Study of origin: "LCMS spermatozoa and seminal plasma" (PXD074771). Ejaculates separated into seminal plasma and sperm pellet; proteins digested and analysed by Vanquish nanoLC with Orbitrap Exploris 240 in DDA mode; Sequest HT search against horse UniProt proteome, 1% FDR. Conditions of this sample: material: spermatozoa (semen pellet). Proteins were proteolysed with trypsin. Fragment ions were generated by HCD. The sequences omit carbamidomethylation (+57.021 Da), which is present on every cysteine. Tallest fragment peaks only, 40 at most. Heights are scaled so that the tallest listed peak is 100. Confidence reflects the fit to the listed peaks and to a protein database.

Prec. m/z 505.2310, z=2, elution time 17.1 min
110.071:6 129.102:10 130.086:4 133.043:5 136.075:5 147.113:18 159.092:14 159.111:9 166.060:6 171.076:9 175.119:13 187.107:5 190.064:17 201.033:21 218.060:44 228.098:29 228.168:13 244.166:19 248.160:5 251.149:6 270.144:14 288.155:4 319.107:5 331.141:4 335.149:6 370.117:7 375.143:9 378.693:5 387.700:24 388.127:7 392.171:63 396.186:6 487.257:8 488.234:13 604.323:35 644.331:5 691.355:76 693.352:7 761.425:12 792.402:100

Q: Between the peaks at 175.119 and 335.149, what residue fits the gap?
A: The difference is 160.030, which corresponds to cysteine (C) with carbamidomethylation, residue mass 160.031.

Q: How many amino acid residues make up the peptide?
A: The peptide is 9 residues long.

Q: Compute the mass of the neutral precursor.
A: 1008.447 Da, obtained as 2 × (m/z − 1.00728).

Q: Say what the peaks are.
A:
175.119	y1+ +R
335.149	y2+ +C
392.171	y3+ +G
604.323	y5+ +VI
691.355	y6+ +S
792.402	y7+ +T
218.060	b2+ +GC
319.107	b3+ +T
375.143	y3-NH3+
387.700	y7-H2O++
388.127	b4-H2O+
190.064	a2+
159.111	int. SV-CO
187.107	int. SV
270.144	int. TSV-H2O
288.155	int. TSV
331.141	int. IGC
133.043	immonium C(cam)

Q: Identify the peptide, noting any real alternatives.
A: GCTSVIGCR
Est. probability: 99%
Could also be: -

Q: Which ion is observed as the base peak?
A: The peak at m/z 792.402 is assigned to y7+, which represents the last 7 residues (TSVIGCR), charge 1+.